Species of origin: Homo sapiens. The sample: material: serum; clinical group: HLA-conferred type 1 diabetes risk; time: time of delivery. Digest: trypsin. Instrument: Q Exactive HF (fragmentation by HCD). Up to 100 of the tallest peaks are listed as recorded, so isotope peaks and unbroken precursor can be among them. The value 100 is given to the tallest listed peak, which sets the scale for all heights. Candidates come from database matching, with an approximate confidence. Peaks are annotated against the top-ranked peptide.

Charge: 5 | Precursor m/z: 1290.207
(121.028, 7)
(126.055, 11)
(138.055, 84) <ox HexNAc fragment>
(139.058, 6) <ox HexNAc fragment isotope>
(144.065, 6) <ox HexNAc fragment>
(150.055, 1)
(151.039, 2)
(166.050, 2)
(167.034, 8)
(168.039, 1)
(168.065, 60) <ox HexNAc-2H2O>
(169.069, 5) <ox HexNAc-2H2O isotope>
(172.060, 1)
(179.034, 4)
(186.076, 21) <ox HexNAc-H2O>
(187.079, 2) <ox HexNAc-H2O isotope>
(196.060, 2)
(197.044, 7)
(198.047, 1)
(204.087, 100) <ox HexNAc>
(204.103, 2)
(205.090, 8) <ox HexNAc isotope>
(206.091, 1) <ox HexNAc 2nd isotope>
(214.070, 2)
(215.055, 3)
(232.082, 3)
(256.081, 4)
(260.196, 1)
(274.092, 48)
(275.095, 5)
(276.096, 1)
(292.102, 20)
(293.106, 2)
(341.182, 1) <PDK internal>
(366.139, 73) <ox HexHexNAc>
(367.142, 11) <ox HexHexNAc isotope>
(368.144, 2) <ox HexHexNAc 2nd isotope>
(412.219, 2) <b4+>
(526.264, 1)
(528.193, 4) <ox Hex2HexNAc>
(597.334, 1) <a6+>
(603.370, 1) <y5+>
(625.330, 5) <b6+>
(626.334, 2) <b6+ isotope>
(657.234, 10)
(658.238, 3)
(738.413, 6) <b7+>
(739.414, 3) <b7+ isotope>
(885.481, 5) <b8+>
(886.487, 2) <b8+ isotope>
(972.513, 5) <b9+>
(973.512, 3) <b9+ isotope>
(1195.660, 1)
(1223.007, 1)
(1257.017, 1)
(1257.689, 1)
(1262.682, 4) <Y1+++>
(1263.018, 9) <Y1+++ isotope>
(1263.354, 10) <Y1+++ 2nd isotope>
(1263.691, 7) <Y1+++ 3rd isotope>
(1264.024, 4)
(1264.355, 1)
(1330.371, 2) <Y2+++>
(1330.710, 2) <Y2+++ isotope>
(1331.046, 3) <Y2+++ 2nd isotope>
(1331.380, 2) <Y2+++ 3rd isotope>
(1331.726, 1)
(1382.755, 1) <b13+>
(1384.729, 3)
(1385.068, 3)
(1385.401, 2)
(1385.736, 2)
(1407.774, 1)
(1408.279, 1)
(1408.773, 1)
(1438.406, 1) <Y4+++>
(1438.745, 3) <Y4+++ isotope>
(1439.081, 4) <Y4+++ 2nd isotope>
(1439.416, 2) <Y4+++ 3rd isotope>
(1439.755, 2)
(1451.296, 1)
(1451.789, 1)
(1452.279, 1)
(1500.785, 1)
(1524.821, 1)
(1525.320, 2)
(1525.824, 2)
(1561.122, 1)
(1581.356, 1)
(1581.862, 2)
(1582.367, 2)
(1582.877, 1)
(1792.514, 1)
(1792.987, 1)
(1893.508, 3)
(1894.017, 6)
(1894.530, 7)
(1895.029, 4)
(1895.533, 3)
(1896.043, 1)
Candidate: APDKNVIFSPLSISTALAFLSLGAHNTTLTEILK, glycosylated (about 2864 Da of glycan, composition uncertain)
Reliability: fairly confident, 90%
Precursor neutral mass: 6445.999 Da